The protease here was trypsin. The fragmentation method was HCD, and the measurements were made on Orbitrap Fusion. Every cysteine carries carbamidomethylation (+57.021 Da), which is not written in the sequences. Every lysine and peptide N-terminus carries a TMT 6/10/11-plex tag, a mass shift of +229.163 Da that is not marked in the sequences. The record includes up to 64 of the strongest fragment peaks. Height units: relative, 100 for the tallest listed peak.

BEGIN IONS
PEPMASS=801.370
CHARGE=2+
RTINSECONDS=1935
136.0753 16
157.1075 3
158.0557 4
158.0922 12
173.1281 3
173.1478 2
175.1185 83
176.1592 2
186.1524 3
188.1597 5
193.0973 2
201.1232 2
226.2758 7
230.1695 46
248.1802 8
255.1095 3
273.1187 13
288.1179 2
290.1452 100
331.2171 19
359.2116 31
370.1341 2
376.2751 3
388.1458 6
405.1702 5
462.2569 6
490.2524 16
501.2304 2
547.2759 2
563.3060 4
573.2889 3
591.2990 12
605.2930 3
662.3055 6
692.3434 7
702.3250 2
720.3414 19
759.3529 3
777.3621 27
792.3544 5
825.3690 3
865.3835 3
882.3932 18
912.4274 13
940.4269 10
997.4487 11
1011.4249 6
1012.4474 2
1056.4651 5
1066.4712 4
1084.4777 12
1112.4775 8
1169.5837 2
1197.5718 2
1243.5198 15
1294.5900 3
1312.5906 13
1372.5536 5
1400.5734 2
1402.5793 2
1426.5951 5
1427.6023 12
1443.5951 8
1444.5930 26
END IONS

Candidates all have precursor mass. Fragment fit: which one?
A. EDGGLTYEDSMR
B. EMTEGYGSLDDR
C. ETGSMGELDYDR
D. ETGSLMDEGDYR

B, which is EMTEGYGSLDDR.

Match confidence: 0.99
Marked peaks: immonium Y = 136.0753; y1-18 = 157.1075; y1-17 = 158.0922; internal SL-28 = 173.1281; y1 = 175.1185; internal SL = 201.1232; tag ion = 230.1695; y2-17 = 273.1187; internal TEG = 288.1179; y2 = 290.1452; a1 = 331.2171; b1 = 359.2116; y3-17 = 388.1458; y3 = 405.1702; a2 = 462.2569; b2 = 490.2524; y4-17 = 501.2304; a3 = 563.3060; b3-18 = 573.2889; b3 = 591.2990; y5 = 605.2930; y6 = 662.3055; a4 = 692.3434; b4-18 = 702.3250; b4 = 720.3414; b5-18 = 759.3529; b5 = 777.3621; precursor-18(2+) = 792.3544; y7 = 825.3690; y8 = 882.3932; a6 = 912.4274; b6 = 940.4269; b7 = 997.4487; y9 = 1011.4249; b8-18 = 1066.4712; b8 = 1084.4777; y10 = 1112.4775; b9 = 1197.5718; y11 = 1243.5198; b10-18 = 1294.5900; b10 = 1312.5906; b11 = 1427.6023